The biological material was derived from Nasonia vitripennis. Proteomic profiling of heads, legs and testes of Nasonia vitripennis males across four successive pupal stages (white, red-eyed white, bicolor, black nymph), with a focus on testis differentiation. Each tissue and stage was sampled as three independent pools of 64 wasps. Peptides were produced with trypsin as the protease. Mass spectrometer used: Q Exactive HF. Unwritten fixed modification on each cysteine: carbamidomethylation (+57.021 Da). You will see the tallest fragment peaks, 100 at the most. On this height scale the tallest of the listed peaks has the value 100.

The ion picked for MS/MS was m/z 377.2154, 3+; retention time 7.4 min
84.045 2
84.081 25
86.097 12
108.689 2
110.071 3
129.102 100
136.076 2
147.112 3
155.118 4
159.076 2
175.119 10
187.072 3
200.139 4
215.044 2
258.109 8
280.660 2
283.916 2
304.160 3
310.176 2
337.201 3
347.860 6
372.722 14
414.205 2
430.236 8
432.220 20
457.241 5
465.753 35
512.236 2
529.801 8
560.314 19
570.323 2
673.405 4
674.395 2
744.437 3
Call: AKADALKQER (high)
PTMs: none
Elemental formula: C47H84N16O16
Theoretical neutral mass: 1128.6251 Da
Mass error: -0.7 ppm
Matched intensity: 60%
Marked peaks: y8++ 465.753, imm(K-NH3) 84.081, y3+ 432.220, y4+ 560.314, y6++ 372.722, imm(L/I) 86.097, y1+ 175.119, internal QE 258.109, y9++ 529.801, y7++ 430.236, b5+ 457.241, y5+ 673.405, b2+ 200.139, y5++ 337.201, y2+ 304.160, internal AD 187.072, y6+ 744.437, internal AD-CO 159.076, y3-H2O+ 414.205, b6+ 570.323, imm(E-H2O) 84.045, y4++ 280.660